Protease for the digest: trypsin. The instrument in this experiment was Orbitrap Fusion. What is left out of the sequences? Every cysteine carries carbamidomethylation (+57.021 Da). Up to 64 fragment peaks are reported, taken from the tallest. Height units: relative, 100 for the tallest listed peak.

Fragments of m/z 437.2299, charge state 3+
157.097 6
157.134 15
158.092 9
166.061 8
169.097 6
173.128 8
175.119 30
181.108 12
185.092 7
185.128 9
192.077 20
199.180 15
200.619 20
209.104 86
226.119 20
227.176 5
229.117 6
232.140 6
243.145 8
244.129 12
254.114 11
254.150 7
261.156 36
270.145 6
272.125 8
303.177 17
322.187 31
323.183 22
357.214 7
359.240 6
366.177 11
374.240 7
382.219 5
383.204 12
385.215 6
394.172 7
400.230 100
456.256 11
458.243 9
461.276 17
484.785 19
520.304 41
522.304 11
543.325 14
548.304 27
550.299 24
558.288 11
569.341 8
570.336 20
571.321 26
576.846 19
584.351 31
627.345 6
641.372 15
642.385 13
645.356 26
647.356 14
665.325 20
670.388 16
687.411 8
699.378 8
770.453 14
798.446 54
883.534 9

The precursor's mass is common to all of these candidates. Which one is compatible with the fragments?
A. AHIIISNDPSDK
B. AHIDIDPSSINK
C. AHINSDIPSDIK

Best fit: B
Ion types: b and y; matched: 2 for A, 10 for B and 2 for C.

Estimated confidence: 99%
Fragment ions:
a2 181.108
b2 209.104
y2-18 243.145
y2-17 244.129
internal PSS-18 254.114
y2 261.156
internal PSS 272.125
b3 322.187
y6^2 323.183
y3-17 357.214
internal HID 366.177
y3 374.240
y4 461.276
a5 522.304
y5 548.304
b5 550.299
y6-18 627.345
y6 645.356
b6 665.325
Another precursor seems to contribute: VRDSIVAGIPAGR (3+, m/z 437.59): y1 175.119, y2 232.140, y3 303.177, y4 400.230, y6 570.336, b5 571.321, y7 641.372, b6 670.388, b8 798.446